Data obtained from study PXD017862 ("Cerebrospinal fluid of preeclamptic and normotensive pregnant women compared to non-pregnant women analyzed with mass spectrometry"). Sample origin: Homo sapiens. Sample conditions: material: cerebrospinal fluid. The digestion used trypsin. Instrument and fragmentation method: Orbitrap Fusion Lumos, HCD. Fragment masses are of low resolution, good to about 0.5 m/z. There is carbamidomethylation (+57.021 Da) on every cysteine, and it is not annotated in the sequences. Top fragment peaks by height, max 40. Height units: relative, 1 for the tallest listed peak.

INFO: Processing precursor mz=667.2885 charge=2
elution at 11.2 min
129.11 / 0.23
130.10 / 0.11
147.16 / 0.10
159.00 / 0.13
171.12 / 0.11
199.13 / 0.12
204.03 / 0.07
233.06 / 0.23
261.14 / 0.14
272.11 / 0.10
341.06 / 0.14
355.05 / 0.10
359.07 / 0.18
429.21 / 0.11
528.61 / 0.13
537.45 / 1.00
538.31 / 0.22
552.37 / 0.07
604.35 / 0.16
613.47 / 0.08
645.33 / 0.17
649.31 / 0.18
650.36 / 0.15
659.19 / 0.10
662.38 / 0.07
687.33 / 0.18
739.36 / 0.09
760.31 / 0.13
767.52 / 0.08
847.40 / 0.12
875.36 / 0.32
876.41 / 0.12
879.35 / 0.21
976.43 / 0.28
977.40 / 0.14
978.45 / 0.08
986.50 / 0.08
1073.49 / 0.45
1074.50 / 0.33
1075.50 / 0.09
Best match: MEPTDDGNTTPR
Est. probability: 99%
Modifications: none
Monoisotopic mass: 1332.5616 Da
Intensity explained: 53%
Protein match: SPARC-like protein 1 (SPARCL1, Q14515)
Position in protein: 322-333
Protein's organism: Homo sapiens
Termini: one end was not made by the enzyme
Order not fixed by the main ion series: M1-E2, G7-T10, P11-R12
Annotated peaks: 537.45 -> y10++; 1073.49 -> y10; 1074.50 -> y10 isotope; 875.36 -> y8; 976.43 -> y9; 233.06 -> a2; 645.33 -> y6; 261.14 -> b2; 977.40 -> y9 isotope; 341.06 -> b3-NH3; 760.31 -> y7; 876.41 -> y8 isotope; 429.21 -> y8-H2O++; 272.11 -> y2